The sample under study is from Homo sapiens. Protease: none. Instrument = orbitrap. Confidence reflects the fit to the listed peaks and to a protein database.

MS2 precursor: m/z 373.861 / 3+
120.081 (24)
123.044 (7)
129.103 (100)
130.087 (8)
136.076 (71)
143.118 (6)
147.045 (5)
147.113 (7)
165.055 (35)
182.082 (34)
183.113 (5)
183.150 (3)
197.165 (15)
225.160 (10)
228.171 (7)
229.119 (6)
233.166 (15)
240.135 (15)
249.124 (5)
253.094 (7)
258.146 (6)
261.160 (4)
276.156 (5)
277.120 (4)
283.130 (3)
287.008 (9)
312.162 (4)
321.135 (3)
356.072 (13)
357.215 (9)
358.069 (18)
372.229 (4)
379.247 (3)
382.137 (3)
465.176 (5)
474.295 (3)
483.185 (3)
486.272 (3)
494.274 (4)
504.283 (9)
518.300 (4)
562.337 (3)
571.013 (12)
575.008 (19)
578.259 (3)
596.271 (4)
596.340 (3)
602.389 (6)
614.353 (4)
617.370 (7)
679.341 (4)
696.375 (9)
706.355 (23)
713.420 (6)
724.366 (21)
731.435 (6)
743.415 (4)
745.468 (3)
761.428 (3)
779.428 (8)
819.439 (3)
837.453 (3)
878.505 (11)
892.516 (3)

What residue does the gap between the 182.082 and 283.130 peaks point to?
The match is threonine (T): gap 101.048, residue mass 101.048.

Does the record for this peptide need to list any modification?
The answer is no.

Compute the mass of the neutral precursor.
1118.561 Da, i.e. (m/z − 1.00728) × 3.

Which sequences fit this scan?
1) KLHDETLTY, probability 0.99

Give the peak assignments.
136.076 imm Y, 182.082 y1, 225.160 b2-NH3, 283.130 y2, 312.162 b5++, 379.247 b3, 382.137 internal-HDE, 483.185 internal-HDET, 494.274 b4, 696.375 a6, 706.355 b6-H2O, 724.366 b6, 819.439 b7-H2O, 837.453 b7

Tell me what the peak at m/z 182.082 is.
The annotation at m/z 182.082 is y1, which stands for the last residue (Y), charge 1+.